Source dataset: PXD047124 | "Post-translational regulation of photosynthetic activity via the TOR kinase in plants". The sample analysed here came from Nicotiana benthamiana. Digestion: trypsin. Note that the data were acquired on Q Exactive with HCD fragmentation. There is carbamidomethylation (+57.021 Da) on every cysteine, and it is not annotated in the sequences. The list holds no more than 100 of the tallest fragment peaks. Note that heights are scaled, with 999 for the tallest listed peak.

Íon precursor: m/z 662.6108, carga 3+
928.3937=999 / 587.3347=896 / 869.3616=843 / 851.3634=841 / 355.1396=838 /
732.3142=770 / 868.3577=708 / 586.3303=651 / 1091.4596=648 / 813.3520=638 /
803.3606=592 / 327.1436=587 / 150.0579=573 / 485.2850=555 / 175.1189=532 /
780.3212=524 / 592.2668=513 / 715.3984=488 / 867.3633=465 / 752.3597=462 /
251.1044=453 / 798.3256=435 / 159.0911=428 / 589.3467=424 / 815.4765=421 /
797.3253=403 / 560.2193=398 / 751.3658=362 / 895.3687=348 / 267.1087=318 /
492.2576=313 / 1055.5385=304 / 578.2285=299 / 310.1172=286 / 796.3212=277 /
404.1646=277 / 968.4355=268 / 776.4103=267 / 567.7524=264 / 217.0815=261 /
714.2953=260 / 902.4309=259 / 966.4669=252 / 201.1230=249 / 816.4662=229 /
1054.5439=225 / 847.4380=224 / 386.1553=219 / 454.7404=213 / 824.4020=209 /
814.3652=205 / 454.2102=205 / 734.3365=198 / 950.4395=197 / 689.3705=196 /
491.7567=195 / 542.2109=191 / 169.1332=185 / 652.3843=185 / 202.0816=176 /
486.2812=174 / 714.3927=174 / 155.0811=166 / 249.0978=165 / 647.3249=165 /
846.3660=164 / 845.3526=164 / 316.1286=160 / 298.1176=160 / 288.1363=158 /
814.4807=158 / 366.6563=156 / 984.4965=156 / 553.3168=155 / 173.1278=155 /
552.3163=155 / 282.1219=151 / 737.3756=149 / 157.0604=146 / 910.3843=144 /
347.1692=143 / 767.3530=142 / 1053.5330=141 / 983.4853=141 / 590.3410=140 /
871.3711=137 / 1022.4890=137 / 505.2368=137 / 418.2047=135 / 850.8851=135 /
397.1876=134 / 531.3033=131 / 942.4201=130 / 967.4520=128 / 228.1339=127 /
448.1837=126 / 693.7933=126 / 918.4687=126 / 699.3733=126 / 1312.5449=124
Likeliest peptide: EHHSSPGYYDGRYWTM
Conf.: 0.99
Theoretical neutral mass: 1984.8162 Da; Precursor mass error: -2.9 ppm; Backbone bonds with an ion: 9 of 15; From protein: Ribulose bisphosphate carboxylase small subunit (Q8SAQ3); Protein positions: 13-28; Cleavage: one end was not made by the enzyme; Order taken from the database: E1-H2, P6-G7, D10-R12, Y13-W14
Matched peaks: 928.3937 = y7; 851.3634 = y14-H2O++; 732.3142 = b7; 868.3577 = b14++; 1091.4596 = y8; 150.0579 = y1; 251.1044 = y2; 159.0911 = W immonium; 560.2193 = b5-H2O; 895.3687 = b8; 267.1087 = b2; 578.2285 = b5; 404.1646 = b3; 714.2953 = b7-H2O; 386.1553 = b3-H2O; 249.0978 = b2-H2O; 366.6563 = b7++; 910.3843 = y7-H2O; 448.1837 = b8++; 693.7933 = b12++